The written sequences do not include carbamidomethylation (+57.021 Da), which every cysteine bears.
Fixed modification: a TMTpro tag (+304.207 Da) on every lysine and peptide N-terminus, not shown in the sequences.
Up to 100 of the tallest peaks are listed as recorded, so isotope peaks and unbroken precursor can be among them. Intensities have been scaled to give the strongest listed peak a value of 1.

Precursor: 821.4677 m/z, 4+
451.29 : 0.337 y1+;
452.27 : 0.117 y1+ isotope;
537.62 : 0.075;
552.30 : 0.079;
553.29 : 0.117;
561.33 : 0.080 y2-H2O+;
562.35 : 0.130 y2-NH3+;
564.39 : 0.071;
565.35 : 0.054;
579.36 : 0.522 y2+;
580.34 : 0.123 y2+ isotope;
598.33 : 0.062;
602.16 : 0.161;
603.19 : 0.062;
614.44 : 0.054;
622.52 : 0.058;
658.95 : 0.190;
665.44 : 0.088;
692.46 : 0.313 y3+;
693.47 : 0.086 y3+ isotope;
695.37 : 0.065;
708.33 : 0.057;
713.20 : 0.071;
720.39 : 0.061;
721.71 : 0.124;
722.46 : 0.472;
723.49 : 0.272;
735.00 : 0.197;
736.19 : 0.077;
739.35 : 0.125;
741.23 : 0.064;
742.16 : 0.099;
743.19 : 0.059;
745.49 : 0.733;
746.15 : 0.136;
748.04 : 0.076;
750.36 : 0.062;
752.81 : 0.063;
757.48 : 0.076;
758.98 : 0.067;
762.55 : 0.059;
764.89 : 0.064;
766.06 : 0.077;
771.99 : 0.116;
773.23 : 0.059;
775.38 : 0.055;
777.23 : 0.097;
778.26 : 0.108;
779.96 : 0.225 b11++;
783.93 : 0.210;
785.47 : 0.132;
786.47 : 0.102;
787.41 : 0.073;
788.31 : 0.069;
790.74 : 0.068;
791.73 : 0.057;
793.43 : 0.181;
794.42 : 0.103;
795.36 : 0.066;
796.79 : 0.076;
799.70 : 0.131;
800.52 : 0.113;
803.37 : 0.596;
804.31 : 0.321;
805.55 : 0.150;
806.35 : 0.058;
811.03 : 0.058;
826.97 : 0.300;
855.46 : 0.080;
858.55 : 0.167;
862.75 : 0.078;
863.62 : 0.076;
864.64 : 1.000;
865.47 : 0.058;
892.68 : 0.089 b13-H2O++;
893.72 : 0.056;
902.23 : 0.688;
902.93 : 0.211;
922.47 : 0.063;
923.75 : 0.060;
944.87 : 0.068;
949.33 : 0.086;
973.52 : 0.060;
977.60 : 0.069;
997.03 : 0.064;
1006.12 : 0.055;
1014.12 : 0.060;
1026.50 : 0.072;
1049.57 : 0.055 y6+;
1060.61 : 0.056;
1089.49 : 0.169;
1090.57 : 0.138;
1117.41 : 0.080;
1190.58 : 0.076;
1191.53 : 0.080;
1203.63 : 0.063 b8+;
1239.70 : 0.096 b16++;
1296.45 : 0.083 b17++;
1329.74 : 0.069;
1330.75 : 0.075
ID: DALIDELELELDQKDELIQK 90%
Elemental formula: C127[13C]21H247N27[15N]6O48
Calculated mass: 3281.8428 Da
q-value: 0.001
Taxon: Homo sapiens

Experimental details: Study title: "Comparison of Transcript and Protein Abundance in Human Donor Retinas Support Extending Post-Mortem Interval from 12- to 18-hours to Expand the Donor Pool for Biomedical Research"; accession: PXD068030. Biological source: Homo sapiens. Conditions of this sample: material: retina (macular punch inferior to fovea); mixed in multiplex: post-mortem interval 12 h and 18 h, 7 donors; fraction: high pH fraction 24% acetonitrile. The peptides result from digestion with trypsin. Instrument and fragmentation method: Orbitrap Eclipse, CID. Expect fragment mass errors of up to 0.5 m/z.